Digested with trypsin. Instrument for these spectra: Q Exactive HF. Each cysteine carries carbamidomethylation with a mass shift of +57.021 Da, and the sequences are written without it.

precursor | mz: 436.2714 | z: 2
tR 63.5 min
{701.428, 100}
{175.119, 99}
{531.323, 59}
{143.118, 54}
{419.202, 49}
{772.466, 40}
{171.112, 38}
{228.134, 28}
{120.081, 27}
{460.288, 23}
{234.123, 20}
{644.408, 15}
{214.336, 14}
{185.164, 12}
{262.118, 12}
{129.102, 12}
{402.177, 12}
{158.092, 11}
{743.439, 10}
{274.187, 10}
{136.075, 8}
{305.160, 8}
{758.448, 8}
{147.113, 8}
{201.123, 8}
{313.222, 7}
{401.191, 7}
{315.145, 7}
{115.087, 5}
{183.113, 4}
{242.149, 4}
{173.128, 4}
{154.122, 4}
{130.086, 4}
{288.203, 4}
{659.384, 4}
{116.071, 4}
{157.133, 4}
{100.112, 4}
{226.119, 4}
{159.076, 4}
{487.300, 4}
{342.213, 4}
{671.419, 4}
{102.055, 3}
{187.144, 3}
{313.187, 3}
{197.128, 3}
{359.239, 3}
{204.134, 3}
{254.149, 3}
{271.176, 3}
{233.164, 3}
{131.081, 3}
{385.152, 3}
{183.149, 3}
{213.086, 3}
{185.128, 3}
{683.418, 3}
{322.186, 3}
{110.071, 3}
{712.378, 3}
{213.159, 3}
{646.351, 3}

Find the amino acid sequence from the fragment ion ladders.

For the precursor at m/z 436.2714 in charge state 2+, the neutral mass is 870.528 Da.

y series, read from the C-terminus, beginning at water plus a proton (19.018):
y1 175.119: +156.101 = R
y2 288.203: +113.084 = L/I
y3 359.239: +71.036 = A
y4 460.288: +101.049 = T
y5 531.323: +71.035 = A
y6 644.408: +113.085 = L/I
y7 701.428: +57.020 = G
y8 772.466: +71.038 = A
Gap from the last y ion to MH+: 99.07 = V

b-ion ladder, read starting at the N-terminus, from a single proton (1.007):
b2 171.112: +170.105 = a gap consistent with A + V, or G + L/I
b3 228.134: +57.022 = G

The peptide in the match is VAGLATALR, at 870.529 Da by calculation. Note that the steps do not separate L from I.

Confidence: 99%
Fragment assignments:
ion	m/z
y(1)	175.119
y(2)	288.203
y(3)	359.239
y(4)	460.288
y(5)	531.323
y(6)	644.408
y(7)	701.428
y(8)	772.466
b(2)	171.112
b(3)	228.134
y(1)-NH3	158.092
y(2)-NH3	271.176
y(3)-NH3	342.213
y(7)-H2O	683.418
a(2)	143.118
internal-LA-CO	157.133
internal-LA	185.128
internal-AGL	242.149
internal-AGLA	313.187